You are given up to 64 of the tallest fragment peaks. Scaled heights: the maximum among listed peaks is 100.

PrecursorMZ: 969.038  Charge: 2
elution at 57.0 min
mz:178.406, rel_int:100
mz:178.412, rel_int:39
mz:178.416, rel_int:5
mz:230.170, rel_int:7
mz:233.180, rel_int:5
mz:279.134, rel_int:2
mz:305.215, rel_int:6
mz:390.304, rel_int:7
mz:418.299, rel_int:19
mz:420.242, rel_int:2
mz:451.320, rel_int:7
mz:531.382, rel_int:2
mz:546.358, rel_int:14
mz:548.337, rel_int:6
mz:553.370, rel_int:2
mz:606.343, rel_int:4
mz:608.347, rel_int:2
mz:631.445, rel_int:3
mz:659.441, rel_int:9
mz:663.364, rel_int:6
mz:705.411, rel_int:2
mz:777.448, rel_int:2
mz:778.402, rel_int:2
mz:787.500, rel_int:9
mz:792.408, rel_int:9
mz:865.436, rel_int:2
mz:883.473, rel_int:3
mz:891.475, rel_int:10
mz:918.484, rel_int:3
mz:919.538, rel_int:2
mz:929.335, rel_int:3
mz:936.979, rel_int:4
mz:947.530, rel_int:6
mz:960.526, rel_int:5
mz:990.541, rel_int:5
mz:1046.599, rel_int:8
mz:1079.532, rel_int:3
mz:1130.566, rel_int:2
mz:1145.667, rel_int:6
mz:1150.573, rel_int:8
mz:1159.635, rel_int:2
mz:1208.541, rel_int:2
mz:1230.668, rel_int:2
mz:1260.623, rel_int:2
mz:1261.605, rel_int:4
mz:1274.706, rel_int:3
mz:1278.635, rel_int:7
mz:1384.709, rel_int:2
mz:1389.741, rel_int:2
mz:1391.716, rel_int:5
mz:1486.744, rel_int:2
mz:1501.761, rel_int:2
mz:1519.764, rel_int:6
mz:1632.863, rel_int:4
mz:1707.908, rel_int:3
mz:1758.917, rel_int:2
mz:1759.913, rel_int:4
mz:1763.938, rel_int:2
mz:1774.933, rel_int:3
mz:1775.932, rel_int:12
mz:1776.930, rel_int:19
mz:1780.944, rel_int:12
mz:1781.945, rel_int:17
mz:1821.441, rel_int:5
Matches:
1) [+304.2071]-LQIQC[+57.0215]VVEDD[-18.0106]K[+304.2071] (prob. 90%)
Molecular formula: C72[13C]14H143N17[15N]4O26S
Monoisotopic mass: 1936.0585 Da
Backbone bonds with an ion: 10 of 10
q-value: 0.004
Observed mass: 1936.061 Da
Ions assigned: {"305.215": "intact tag", "390.304": "a(1)", "418.299": "b(1)", "451.320": "y(1)", "546.358": "b(2)", "548.337": "y(2)", "631.445": "a(3)", "659.441": "b(3)", "663.364": "y(3)", "787.500": "b(4)", "792.408": "y(4)", "891.475": "y(5)", "919.538": "a(5)", "947.530": "b(5)", "960.526": "precursor-NH3++", "990.541": "y(6)", "1046.599": "b(6)", "1145.667": "b(7)", "1150.573": "y(7)", "1260.623": "y(8)-H2O", "1261.605": "y(8)-NH3", "1274.706": "b(8)", "1278.635": "y(8)", "1389.741": "b(9)", "1391.716": "y(9)", "1486.744": "b(10)", "1501.761": "y(10)-H2O", "1519.764": "y(10)"}

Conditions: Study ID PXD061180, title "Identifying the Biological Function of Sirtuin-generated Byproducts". The material is from Homo sapiens. Experimental condition: strain: HCT116; material: cell lysate; extract: soluble fraction after 48-58 °C heat gradient; multiplexed treatments: water control, O-acetyl-ADP-ribose, ADP-ribose, nicotinamide, NAD, AMP (1 mM each). Protease: trypsin. MS/MS on Orbitrap Fusion Lumos, fragmentation by HCD.